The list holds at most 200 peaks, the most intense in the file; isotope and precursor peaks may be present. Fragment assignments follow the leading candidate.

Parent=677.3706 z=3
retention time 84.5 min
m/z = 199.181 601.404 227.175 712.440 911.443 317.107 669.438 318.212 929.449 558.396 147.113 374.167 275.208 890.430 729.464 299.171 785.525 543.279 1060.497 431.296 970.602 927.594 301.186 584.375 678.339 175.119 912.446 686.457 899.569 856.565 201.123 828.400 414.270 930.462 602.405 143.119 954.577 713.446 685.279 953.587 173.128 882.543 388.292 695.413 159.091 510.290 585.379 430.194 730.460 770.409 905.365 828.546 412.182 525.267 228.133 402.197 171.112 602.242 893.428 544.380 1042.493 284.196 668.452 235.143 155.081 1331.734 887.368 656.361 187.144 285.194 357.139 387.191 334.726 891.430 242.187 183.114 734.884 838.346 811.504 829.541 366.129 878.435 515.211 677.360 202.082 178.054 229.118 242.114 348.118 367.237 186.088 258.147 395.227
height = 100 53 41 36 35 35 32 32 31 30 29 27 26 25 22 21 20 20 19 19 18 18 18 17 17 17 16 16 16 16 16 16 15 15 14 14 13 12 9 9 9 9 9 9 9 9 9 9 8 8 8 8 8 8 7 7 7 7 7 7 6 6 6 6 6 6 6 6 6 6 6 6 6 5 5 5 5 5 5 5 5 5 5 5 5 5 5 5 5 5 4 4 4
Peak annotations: 147.11 is y1 +K, 318.21 is y2 +K(+43.01), 431.30 is y3 +L, 544.38 is y4 +L, 601.40 is y5 +G, 729.46 is y6 +Q, 899.57 is y8 +AV, 970.60 is y9 +A, 227.18 is b2 +LL, 543.28 is b6, 656.36 is b7 +L, 828.40 is b9 +GD, 929.45 is b10 +T, 1060.50 is b11 +M, 301.19 is y2-17, 414.27 is y3-17, 584.38 is y5-17, 712.44 is y6-17, 811.50 is y7-17, 882.54 is y8-17, 953.59 is y9-17, 525.27 is b6-18, 911.44 is b10-18, 1042.49 is b11-18, 199.18 is a2, 143.12 is int(LG-28), 171.11 is int(LG), 173.13 is int(LS-28), 183.11 is int(LS-18), 186.09 is int(QG), 201.12 is int(LS), 202.08 is int(SGG), 228.13 is int(VQ), 229.12 is int(DL), 258.15 is int(LSG), 284.20 is int(GLL), 285.19 is int(LK(+43.01)), 299.17 is int(AVQ), 317.11 is int(SGGD), 585.38 is y5-17 M+1, 602.41 is y5 M+1, 713.45 is y6-17 M+1, 912.45 is b10-18 M+1
Putative peptide: LLSGGDLGDTMAAVQGLLK(+43.01)K
Match confidence: strong, 90%
Alternative assignments: none
Formula: C87H152N24O29S | Monoisotopic mass: 2029.0878 Da | Share of listed intensity explained: 61% | Backbone bonds with an ion: 13 of 19 | Order not shown by the fragments: S3-D6, G8-D9, A13-V14

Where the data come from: Sample species: Dreissena polymorpha. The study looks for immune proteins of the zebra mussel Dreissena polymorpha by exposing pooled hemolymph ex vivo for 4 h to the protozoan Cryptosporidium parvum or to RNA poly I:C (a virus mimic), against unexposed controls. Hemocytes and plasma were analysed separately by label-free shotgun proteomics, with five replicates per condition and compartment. For digestion, trypsin was used. For these measurements the instrument was Q Exactive HF.